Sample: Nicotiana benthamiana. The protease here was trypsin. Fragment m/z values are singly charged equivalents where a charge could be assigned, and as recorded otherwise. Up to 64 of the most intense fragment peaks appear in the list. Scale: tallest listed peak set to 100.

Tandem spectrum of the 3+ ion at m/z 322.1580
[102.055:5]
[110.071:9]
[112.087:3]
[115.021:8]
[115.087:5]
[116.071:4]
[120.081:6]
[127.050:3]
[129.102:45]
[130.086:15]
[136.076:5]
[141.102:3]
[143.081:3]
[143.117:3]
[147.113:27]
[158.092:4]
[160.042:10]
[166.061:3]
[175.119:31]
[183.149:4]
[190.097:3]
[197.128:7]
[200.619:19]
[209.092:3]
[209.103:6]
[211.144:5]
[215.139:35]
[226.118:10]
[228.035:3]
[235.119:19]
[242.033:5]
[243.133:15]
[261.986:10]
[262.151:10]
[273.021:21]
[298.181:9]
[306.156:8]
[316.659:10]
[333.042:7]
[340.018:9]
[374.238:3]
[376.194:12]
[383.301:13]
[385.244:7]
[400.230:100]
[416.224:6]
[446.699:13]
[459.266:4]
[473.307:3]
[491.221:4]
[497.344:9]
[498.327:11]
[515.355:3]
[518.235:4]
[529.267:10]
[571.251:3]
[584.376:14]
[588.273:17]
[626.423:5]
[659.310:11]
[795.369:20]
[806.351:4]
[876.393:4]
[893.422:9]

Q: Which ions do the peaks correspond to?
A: 175.12 y1 +R, 262.15 y2 +S, 376.19 y3 +N, 491.22 y4 +D, 588.27 y5 +P, 659.31 y6 +A, 893.42 y8 +PH, 306.16 b3 +APH, 158.09 y1-17, 571.25 y5-17, 876.39 y8-17, 141.10 a2, 110.07 imm(H), 112.09 imm(R-17)

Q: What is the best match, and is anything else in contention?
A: APHAPDNSR
P(correct): 99%

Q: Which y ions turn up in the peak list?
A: y1, y2, y3, y4, y5, y6 and y8.

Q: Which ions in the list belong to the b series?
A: b3.

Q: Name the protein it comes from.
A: Uncharacterized protein LOC104224220 isoform X1 (LOC104224220, A0A1U7WA71, Nicotiana sylvestris), residues 1147 to 1155 (other genes whose proteins hold it: 1).